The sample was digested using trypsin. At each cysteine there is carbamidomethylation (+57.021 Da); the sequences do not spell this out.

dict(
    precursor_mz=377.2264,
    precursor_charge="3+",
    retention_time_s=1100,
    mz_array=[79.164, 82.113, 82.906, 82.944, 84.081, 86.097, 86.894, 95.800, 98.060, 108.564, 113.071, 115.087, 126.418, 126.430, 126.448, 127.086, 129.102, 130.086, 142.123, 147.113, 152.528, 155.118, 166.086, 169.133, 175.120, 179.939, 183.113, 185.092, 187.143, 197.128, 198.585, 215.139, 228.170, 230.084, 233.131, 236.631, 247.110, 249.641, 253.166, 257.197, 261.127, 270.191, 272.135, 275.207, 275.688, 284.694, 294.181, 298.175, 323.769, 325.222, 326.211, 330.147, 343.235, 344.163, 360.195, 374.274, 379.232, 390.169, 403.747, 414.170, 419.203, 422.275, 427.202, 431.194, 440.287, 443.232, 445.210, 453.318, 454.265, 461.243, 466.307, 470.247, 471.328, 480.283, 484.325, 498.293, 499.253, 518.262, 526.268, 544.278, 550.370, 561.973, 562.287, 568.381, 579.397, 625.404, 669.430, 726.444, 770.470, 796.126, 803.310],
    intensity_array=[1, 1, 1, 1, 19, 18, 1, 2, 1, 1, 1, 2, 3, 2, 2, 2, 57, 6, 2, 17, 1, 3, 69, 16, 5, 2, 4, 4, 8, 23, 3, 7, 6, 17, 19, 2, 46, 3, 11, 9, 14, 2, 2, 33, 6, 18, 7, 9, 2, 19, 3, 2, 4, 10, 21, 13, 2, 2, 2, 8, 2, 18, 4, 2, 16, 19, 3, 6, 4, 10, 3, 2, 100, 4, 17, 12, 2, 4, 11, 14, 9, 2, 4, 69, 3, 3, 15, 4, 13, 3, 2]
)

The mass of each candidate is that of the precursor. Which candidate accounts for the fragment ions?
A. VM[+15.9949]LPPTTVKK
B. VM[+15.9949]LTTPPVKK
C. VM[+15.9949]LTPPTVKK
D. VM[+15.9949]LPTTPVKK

B, VM[+15.9949]LTTPPVKK. Matches among the b and y ions: 6 for A, 12 for B, 8 for C and 7 for D.

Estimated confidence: near certain
Identified fragments:
84.081 → immonium K-NH3
86.097 → immonium L/I
129.102 → y1-H2O
130.086 → y1-NH3
147.113 → y1
169.133 → internal PV-CO
183.113 → b2-CH4SO
187.143 → internal LT-CO
197.128 → internal PV
215.139 → internal LT
228.170 → internal VK
233.131 → internal M[+15.9949]L-CO
247.110 → b2
257.197 → y2-H2O
261.127 → internal M[+15.9949]L
275.207 → y2
284.694 → y5^2
294.181 → internal PPV
325.222 → internal PVK
326.211 → y6-H2O^2
360.195 → b3
374.274 → y3
422.275 → internal PPVK
443.232 → b4-H2O
453.318 → y4-H2O
461.243 → b4
471.328 → y4
498.293 → b5-CH4SO
544.278 → b5-H2O
562.287 → b5
568.381 → y5
669.430 → y6
770.470 → y7